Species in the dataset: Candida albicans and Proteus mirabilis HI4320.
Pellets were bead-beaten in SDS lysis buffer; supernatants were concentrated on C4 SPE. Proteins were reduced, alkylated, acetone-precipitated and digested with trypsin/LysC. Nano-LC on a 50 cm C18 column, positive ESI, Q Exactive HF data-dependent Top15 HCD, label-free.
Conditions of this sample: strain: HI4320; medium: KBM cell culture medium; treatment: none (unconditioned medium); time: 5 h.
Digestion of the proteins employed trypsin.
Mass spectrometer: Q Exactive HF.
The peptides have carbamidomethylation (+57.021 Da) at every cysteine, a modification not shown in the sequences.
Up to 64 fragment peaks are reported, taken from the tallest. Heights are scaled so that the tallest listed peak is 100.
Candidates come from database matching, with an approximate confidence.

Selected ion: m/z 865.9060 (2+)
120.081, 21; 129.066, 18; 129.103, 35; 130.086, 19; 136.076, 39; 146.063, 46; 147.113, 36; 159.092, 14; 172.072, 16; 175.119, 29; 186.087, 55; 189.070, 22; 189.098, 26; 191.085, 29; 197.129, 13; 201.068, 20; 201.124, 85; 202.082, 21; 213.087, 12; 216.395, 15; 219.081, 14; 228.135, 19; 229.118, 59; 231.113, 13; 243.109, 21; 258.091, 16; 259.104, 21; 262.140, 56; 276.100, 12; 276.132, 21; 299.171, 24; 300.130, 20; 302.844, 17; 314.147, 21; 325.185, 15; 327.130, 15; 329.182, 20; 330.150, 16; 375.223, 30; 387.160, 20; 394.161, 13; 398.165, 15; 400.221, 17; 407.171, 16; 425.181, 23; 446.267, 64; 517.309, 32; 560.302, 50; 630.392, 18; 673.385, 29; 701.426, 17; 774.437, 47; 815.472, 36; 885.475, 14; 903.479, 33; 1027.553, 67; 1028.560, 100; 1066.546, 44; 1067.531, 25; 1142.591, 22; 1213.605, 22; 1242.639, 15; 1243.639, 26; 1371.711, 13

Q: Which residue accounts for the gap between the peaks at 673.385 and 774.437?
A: Observed 101.052, residue mass 101.048, matched to threonine (T).

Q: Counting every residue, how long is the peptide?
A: Residues: 16.

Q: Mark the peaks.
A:
147.113 → y1 +K
262.140 → y2 +D
375.223 → y3 +L
446.267 → y4 +A
560.302 → y5 +N
673.385 → y6 +L
774.437 → y7 +T
903.479 → y8 +E
1066.546 → y9 +Y
1213.605 → y10 +F
219.081 → b2 +MS
276.100 → b3 +G
129.103 → y1-H2O
130.086 → y1-NH3
885.475 → y8-H2O
201.068 → b2-H2O
258.091 → b3-H2O
191.085 → a2
172.072 → int(GGG)
202.082 → int(SGG)
243.109 → int(GGQ)
259.104 → int(SGGG)
299.171 → int(LNA)
300.130 → int(GGGQ)
329.182 → int(TLN)
394.161 → int(YET)
400.221 → int(TLNA)
120.081 → imm. F
136.076 → imm. Y

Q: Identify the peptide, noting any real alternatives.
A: MSGGGQFYETLNALDK
Confidence: 99%
Competing matches: nothing close
Probably mixed in: DLMGATNPDNALAGTLR (2+), giving y1 175.119, b2 229.118, y5 517.309, y6 630.392, y7 701.426, y8 815.472, y10 1027.553, y12 1242.639